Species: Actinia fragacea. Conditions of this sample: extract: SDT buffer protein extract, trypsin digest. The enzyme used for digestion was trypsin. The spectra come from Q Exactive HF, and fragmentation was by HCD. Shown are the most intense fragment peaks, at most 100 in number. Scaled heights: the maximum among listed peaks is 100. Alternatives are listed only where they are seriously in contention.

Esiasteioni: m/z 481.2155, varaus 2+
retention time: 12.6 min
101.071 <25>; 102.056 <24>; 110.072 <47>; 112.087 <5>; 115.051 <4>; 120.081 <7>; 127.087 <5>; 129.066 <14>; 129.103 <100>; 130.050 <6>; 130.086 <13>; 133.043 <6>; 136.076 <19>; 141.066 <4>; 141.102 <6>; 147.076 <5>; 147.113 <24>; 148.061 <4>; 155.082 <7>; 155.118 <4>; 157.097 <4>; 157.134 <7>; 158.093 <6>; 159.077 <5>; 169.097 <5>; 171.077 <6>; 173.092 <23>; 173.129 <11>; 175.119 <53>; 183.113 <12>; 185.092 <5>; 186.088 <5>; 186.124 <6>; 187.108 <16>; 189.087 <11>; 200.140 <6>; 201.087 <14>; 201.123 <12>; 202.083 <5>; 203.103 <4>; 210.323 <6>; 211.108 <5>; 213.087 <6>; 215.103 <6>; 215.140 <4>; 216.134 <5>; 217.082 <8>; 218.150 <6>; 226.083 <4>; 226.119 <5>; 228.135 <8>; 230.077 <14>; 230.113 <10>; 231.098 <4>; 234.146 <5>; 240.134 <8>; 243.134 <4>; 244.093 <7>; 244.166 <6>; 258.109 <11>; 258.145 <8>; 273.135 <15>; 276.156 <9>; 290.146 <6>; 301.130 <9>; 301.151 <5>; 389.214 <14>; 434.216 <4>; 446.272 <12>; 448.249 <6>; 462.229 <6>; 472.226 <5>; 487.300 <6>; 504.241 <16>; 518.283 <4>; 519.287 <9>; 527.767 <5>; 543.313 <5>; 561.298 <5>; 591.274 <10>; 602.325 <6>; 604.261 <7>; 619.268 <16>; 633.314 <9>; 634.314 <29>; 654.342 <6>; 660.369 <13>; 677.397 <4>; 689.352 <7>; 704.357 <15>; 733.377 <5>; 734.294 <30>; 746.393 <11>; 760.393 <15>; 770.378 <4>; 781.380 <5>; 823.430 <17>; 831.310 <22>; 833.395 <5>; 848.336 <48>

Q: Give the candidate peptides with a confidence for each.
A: INDDDVDR (confidence 0.99)

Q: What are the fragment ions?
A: R-NH3 immonium = 112.087, y1-NH3 = 158.093, y1 = 175.119, a2 = 200.140, b2-NH3 = 211.108, b2 = 228.135, y2 = 290.146, y5-H2O^2 = 301.130, y3 = 389.214, y4 = 504.241, y5 = 619.268, y6 = 734.294, y7-NH3 = 831.310, y7 = 848.336

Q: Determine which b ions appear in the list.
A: b2.

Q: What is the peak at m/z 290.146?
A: The ion observed at m/z 290.146 is y2. It represents the last 2 residues (DR), charge 1+.

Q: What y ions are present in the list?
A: y1, y2, y3, y4, y5, y6 and y7.